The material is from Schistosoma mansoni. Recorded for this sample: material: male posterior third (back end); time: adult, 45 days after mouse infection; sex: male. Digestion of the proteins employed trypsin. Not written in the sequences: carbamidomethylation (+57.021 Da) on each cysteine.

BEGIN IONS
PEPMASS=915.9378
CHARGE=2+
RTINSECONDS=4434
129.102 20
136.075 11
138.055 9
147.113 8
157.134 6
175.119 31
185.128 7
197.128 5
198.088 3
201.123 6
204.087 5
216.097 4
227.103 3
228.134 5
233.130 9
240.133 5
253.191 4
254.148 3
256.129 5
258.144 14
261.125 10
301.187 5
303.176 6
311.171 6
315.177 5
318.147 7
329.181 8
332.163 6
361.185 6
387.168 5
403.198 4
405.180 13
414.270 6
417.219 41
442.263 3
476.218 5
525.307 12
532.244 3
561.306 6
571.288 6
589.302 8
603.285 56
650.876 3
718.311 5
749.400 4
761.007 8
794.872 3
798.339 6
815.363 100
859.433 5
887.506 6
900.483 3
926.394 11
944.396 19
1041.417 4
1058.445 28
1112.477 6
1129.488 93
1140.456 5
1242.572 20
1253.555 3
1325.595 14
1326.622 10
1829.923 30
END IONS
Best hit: LASGLM(+15.99)IANEPDADNQR
ID confidence: 99%
PTMs: oxidation on M6; Formula: C74H123N23O29S; Calculated mass: 1829.8578 Da; Explained intensity: 72%; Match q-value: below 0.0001; Neutral mass: 1829.861 Da; Order not fixed by the main ion series: L1-A2, S3-G4
Assigned peaks: [(157.134, "a2"), (175.119, "y1"), (185.128, "b2"), (198.088, "ASG-18 internal"), (216.097, "ASG internal"), (227.103, "EP internal"), (233.130, "LM(+15.99)-28 internal"), (240.133, "SGL-18 internal"), (254.148, "b3-18"), (258.144, "SGL internal"), (261.125, "LM(+15.99) internal"), (301.187, "a4"), (303.176, "y2"), (311.171, "b4-18"), (318.147, "GLM(+15.99) internal"), (329.181, "b4"), (332.163, "M(+15.99)IA internal"), (405.180, "SGLM(+15.99) internal"), (414.270, "a5"), (417.219, "y3"), (442.263, "b5"), (532.244, "y4"), (561.306, "a6"), (571.288, "b6-18"), (589.302, "b6"), (603.285, "y5"), (718.311, "y6"), (798.339, "y7-17"), (815.363, "y7"), (926.394, "y8-18"), (944.396, "y8"), (1041.417, "y9-17"), (1058.445, "y9"), (1129.488, "y10"), (1242.572, "y11")]